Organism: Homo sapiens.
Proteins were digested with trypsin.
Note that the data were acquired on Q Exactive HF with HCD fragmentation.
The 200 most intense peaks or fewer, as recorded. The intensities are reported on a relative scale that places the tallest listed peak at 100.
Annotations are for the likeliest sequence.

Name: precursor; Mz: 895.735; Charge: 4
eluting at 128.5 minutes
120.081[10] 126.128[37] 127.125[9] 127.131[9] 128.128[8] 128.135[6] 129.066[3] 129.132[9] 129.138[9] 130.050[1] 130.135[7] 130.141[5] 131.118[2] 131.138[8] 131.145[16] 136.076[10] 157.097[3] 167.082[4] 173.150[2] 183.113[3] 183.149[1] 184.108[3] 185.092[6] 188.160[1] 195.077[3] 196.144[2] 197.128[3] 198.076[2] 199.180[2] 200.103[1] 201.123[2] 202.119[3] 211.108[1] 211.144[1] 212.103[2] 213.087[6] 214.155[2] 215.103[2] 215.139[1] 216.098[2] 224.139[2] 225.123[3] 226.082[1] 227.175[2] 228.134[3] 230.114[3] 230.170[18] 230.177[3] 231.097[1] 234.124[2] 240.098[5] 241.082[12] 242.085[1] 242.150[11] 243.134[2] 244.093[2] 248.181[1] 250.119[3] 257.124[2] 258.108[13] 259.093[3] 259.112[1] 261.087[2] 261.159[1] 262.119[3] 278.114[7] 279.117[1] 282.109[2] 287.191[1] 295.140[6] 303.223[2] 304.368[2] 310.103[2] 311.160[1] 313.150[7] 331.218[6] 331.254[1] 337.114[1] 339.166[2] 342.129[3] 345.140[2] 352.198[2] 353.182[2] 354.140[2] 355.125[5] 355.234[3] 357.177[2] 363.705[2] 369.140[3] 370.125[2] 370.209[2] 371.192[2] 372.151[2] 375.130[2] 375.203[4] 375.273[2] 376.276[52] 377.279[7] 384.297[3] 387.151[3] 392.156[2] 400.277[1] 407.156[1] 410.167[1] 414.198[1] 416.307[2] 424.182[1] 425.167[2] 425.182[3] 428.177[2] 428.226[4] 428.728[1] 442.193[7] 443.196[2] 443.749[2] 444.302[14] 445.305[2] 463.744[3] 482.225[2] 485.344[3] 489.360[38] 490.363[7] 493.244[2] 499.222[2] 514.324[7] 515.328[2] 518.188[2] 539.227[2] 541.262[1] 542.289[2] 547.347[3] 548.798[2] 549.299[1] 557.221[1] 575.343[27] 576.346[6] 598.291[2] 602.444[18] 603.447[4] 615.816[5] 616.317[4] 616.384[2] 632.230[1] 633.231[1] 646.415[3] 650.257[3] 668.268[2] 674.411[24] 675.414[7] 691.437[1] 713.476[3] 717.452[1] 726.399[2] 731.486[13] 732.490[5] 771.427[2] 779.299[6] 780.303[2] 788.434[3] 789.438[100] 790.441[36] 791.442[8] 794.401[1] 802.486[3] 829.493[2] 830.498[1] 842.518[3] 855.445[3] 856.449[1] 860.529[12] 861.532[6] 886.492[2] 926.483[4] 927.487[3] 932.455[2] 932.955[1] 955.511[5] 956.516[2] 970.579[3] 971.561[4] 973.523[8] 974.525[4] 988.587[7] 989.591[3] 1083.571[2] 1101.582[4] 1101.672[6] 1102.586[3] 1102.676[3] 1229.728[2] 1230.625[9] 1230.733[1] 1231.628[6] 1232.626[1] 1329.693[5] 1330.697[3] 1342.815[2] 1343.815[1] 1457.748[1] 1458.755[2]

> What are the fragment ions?
376.276 (y1) | 489.360 (y2) | 602.444 (y3) | 731.486 (y4) | 860.529 (y5) | 988.587 (y6) | 1101.672 (y7) | 1229.728 (y8) | 1342.815 (y9) | 331.218 (b1) | 444.302 (b2) | 575.343 (b3) | 674.411 (b4) | 789.438 (b5) | 886.492 (b6) | 973.523 (b7) | 1101.582 (b8) | 1230.625 (b9) | 1329.693 (b10) | 1457.748 (b11) | 713.476 (y4-H2O) | 842.518 (y5-H2O) | 970.579 (y6-H2O) | 971.561 (y6-NH3) | 771.427 (b5-H2O) | 955.511 (b7-H2O) | 1083.571 (b8-H2O) | 303.223 (a1) | 416.307 (a2) | 547.347 (a3) | 646.415 (a4) | 157.097 (int. PS-CO) | 167.082 (int. PS-H2O) | 185.092 (int. PS) | 199.180 (int. LL-CO) | 213.087 (int. DP) | 214.155 (int. LQ-CO) | 215.103 (int. VD) | 215.139 (int. EL-CO) | 216.098 (int. SQ) | 225.123 (int. EL-H2O) | 226.082 (int. EN-H2O) | 227.175 (int. LL) | 228.134 (int. VQ) | 230.114 (int. QE-CO) | 231.097 (int. EE-CO) | 234.124 (int. NF-CO) | 240.098 (int. QE-H2O) | 241.082 (int. EE-H2O) | 242.150 (int. LQ) | 243.134 (int. EL) | 244.093 (int. EN) | 250.119 (int. NY-CO) | 258.108 (int. QE) | 259.093 (int. EE) | 261.159 (int. FL) | 262.119 (int. NF) | 278.114 (int. NY) | 295.140 (int. PSQ-H2O) | 313.150 (int. PSQ) | 339.166 (int. QEV-H2O) | 345.140 (int. SQE) | 353.182 (int. LQE-H2O) | 354.140 (int. QEN-H2O) | 355.234 (int. LLQ) | 357.177 (int. QEV) | 369.140 (int. QEE-H2O) | 370.209 (int. QLQ) | 371.192 (int. LQE) | 372.151 (int. QEN) | 375.203 (int. NFL) | 387.151 (int. QEE) | 392.156 (int. NYN) | 407.156 (int. ENY) | 425.182 (int. YNF) | 428.177 (int. DPSQ) | 442.193 (int. PSQE) | 443.196 (int. MVDP) | 539.227 (int. NYNF) | 541.262 (int. PSQEV) | 120.081 (imm F) | 136.076 (imm Y) | 230.170 (cleaved tag) | 126.128 (reporter) | 127.125 (reporter) | 127.131 (reporter) | 128.128 (reporter) | 128.135 (reporter) | 129.132 (reporter) | 129.138 (reporter) | 130.135 (reporter) | 130.141 (reporter) | 131.138 (reporter) | 131.145 (reporter) | 242.085 (int. EE-H2O iso1) | 259.112 (int. QE iso1) | 279.117 (int. NY iso1) | 377.279 (y1 iso1) | 445.305 (b2 iso1) | 490.363 (y2 iso1) | 576.346 (b3 iso1) | 603.447 (y3 iso1) | 675.414 (b4 iso1) | 732.490 (y4 iso1) | 790.441 (b5 iso1) | 791.442 (b5 iso2) | 861.532 (y5 iso1) | 956.516 (b7-H2O iso1) | 974.525 (b7 iso1) | 989.591 (y6 iso1) | 1102.586 (b8 iso1) | 1102.676 (y7 iso1) | 1230.733 (y8 iso1) | 1231.628 (b9 iso1) | 1232.626 (b9 iso2) | 1330.697 (b10 iso1) | 1343.815 (y9 iso1) | 1458.755 (b11 iso1)

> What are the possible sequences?
[+229.1629]-TLMVDPSQEVQENYNFLLQLQEELLK[+229.1629] (secure, 99%)

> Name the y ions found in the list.
y1, y2, y3, y4, y5, y6, y7, y8 and y9.

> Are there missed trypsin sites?
No missed sites.